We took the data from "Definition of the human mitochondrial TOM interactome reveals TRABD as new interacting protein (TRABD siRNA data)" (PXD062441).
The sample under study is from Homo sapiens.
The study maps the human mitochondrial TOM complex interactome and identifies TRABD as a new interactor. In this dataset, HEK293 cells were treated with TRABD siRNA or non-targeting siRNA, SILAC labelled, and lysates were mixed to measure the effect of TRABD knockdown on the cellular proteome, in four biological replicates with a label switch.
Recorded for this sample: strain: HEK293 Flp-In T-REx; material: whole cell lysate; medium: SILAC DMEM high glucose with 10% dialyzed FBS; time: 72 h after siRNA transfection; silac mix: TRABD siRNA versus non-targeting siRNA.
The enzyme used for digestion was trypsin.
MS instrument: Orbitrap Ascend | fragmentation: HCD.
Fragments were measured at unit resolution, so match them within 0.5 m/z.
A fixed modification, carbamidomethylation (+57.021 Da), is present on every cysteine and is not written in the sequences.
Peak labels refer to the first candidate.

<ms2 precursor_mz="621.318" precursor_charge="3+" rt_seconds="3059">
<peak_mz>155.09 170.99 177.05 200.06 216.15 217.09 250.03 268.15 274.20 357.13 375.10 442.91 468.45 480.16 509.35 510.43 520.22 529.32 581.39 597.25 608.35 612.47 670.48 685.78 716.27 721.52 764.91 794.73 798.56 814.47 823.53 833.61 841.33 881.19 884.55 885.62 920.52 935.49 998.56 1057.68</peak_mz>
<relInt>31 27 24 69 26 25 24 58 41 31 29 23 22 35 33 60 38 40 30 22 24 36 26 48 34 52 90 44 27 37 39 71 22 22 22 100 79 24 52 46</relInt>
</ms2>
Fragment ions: 509.35 y5 | 608.35 y6 +V | 833.61 y8 +PQ | 920.52 y9 +S | 1057.68 y10 +H | 529.32 y10²⁺ | 685.78 y13²⁺ +EAI | 721.52 y14²⁺ +A | 823.53 y16²⁺ +GF | 881.19 y17²⁺ +D | 274.20 b3 +TDG
Best candidate: TDGFAEAIHSPQVAGVPR(+10) (0.99)
Elemental formula: C75[13C]6H126N20[15N]4O26
Explained intensity: 31%
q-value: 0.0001
Measured neutral mass: 1860.932 Da